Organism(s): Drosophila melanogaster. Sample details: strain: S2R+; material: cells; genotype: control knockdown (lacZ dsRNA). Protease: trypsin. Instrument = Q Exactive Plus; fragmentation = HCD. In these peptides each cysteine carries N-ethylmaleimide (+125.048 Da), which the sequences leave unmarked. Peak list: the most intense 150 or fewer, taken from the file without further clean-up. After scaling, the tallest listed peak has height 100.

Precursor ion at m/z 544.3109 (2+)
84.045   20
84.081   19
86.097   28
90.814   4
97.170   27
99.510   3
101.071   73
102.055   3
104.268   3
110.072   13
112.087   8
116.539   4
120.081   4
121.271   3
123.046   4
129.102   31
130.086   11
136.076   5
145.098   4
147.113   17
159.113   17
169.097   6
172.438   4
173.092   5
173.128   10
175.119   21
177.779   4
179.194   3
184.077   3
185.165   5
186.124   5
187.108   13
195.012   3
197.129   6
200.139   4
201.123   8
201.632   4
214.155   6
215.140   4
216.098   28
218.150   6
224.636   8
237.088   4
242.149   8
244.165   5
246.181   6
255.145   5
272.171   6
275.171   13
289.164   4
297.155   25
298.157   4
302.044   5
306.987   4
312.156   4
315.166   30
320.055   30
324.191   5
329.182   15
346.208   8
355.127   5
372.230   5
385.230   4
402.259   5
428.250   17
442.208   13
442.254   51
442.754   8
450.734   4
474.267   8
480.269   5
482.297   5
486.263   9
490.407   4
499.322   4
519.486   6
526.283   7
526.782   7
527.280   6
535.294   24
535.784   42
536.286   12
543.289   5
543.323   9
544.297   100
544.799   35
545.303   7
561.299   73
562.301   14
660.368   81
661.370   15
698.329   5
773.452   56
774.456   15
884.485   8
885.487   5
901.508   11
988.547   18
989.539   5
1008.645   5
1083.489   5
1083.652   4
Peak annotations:
84.045: immonium Q-NH3
84.081: immonium K-NH3
86.097: immonium L/I
101.071: immonium Q
129.102: y(1)-H2O
130.086: y(1)-NH3
147.113: y(1)
159.113: a(2)
169.097: b(2)-H2O
187.108: b(2)
200.139: y(2)-H2O
201.123: y(2)-NH3
214.155: int(QL-CO)
216.098: int(SQ)
218.150: y(2)
242.149: int(QL)
275.171: y(3)
297.155: b(3)-H2O
298.157: b(3)-H2O isotope
315.166: b(3)
329.182: y(4)-NH3
346.208: y(4)
428.250: b(4)
442.254: y(9)-H2O 2+
442.754: y(9)-H2O 2+ isotope
474.267: y(5)
486.263: y(10)-NH3 2+
561.299: y(6)
562.301: y(6) isotope
660.368: y(7)
661.370: y(7) isotope
773.452: y(8)
774.456: y(8) isotope
884.485: y(9)-NH3
885.487: y(9)-NH3 isotope
901.508: y(9)
988.547: y(10)
Leading candidate: VSQLVSQAGAK (99%)
Mods: none
Calculated monoisotopic mass: 1086.6033 Da
Precursor mass error: +3.6 ppm
Protein match: Dynein heavy chain, cytoplasmic (Dhc64C, P37276)
Residues: 4482-4492
Protein's organism: Drosophila melanogaster
Order not shown by the fragments: none